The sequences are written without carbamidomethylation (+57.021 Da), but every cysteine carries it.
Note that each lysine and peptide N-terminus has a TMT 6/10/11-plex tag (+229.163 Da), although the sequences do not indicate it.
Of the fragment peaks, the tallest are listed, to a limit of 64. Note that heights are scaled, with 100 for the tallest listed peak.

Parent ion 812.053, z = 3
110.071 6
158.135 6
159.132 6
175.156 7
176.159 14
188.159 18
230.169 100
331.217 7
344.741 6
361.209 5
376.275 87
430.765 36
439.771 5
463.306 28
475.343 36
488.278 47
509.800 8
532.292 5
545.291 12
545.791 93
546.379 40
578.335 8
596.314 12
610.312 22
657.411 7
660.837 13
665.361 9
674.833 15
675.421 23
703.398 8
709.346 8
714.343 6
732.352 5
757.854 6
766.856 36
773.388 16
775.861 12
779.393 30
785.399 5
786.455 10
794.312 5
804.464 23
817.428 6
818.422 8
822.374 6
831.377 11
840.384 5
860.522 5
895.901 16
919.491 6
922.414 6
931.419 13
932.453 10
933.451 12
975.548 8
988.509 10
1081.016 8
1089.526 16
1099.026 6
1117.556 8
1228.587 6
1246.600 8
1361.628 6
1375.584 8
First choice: TKGDDDEES[+79.9663]DEEAVK
Conf.: 0.99
PTMs: phosphorylation on S9; Calculated mass: 2433.1405 Da; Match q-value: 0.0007; Protein: U4/U6 small nuclear ribonucleoprotein Prp3 (PRPF3, O43395); Residues: 611-625; Protein's organism: Homo sapiens; Observed mass: 2433.137 Da; Termini: one end was not made by the enzyme; Residues the ladder does not order: G3-D4
Marked peaks: 230.169 = intact tag; 331.217 = b1; 344.741 = b2^2; 376.275 = y1; 430.765 = b4^2; 475.343 = y2; 488.278 = b5^2; 545.791 = b6^2; 546.379 = y3; 610.312 = b7^2; 657.411 = y4-H2O; 674.833 = b8^2; 675.421 = y4; 709.346 = b9-H3PO4^2; 766.856 = b10-H3PO4^2; 779.393 = p-H3PO4^3; 786.455 = y5-H2O; 804.464 = y5; 831.377 = b11-H3PO4^2; 860.522 = b4; 895.901 = b12-H3PO4^2; 919.491 = y6; 931.419 = b13-H3PO4^2; 975.548 = b5; 988.509 = y7-H3PO4; 1117.556 = y8-H3PO4; 1246.600 = y9-H3PO4; 1361.628 = y10-H3PO4

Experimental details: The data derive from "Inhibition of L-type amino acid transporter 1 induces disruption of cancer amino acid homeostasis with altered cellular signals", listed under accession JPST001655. The origin of the sample is Homo sapiens. Experimental condition: material: biliary tract cancer cells; strain: KKU-055; time: 30 min; extract: Fe(III)-IMAC phosphopeptide enrichment. Digestion enzyme: trypsin. Instrument for these spectra: Q Exactive.